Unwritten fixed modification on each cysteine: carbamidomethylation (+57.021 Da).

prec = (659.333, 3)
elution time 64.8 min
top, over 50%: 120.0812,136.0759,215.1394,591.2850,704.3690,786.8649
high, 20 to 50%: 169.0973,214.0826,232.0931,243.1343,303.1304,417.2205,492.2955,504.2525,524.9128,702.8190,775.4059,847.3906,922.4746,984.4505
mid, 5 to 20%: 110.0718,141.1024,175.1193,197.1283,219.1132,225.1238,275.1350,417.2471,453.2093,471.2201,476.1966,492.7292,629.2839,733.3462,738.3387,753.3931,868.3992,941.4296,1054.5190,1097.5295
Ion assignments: [(175.1193, "y1 +R"), (417.2205, "y4 +GQG"), (504.2525, "y5 +S"), (591.2850, "y6 +S"), (704.3690, "y7 +L"), (775.4059, "y8 +A"), (922.4746, "y9 +F"), (753.3931, "y16(2+)"), (232.0931, "b3 +SSG"), (303.1304, "b4 +A"), (471.2201, "b6 +PA"), (941.4296, "b12"), (1054.5190, "b13 +I"), (214.0826, "b3-H2O"), (453.2093, "b6-H2O"), (275.1350, "a4"), (141.1024, "int AP-CO"), (169.0973, "int AP"), (197.1283, "int TI-H2O"), (215.1394, "int TI"), (219.1132, "int FA"), (120.0812, "imm. F")]
Putative peptide: SSGAPAPGSGATIFALSSGQGR
Certainty: 99%
Backbone bonds with an ion: 11 of 21
Protein: 5-taurinomethyluridine-[tRNA] synthase subunit GTPB3, mitochondrial (GTPBP3, Q969Y2)
Residues: 24-45
Residues whose order the peaks leave open: S1-G3, P5-A6, P7-T12, G19-G21
Likely co-fragmented peptide: ELYPAFCIHNGGSDLER (3+, m/z 659.98): b2 243.1343, y3 417.2471, y7 733.3462, y8 847.3906, y9 984.4505, y10 1097.5295

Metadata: The sample derives from Homo sapiens. Conditions of this sample: material: bladder tissue; method: LC-MS/MS, Q Exactive HF. The proteins had been digested by trypsin. Spectra were acquired by HCD fragmentation.